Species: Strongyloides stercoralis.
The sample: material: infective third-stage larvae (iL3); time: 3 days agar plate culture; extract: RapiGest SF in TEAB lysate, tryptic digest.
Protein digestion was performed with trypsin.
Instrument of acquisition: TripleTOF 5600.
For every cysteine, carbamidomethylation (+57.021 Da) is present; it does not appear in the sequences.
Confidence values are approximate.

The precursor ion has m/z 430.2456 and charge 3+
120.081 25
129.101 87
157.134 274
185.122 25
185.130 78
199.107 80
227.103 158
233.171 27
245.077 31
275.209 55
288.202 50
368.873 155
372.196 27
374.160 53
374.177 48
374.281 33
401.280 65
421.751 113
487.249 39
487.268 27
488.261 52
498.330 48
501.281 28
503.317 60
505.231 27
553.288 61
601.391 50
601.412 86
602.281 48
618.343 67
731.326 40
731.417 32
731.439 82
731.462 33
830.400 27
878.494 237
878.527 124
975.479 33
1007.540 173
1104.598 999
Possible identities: {"AIPEFIDEVKK": "99%"}
Molecular formula: C60H97N13O18; Intensity explained: 72%; Neutral mass: 1287.715 Da; Residues whose order the peaks leave open: A1-I2
Annotated peaks:
120.081 25 Imm-F
129.101 87 y1-H2O
157.134 274 a2
185.122 25 unassigned
185.130 78 b2
199.107 80 int(PE-CO)
227.103 158 int(PE)
233.171 27 unassigned
245.077 31 int(DE)
275.209 55 y2
288.202 50 unassigned
368.873 155 y9^3
372.196 27 unassigned
374.160 53 unassigned
374.177 48 unassigned
374.281 33 y3
401.280 65 unassigned
421.751 113 unassigned
487.249 39 unassigned
487.268 27 unassigned
488.261 52 unassigned
498.330 48 unassigned
501.281 28 unassigned
503.317 60 y4
505.231 27 int(EFID)
553.288 61 unassigned
601.391 50 unassigned
601.412 86 unassigned
602.281 48 int(PEFID)
618.343 67 y5
731.326 40 int(PEFIDE)
731.417 32 unassigned
731.439 82 y6
731.462 33 unassigned
830.400 27 unassigned
878.494 237 y7
878.527 124 unassigned
975.479 33 unassigned
1007.540 173 y8
1104.598 999 y9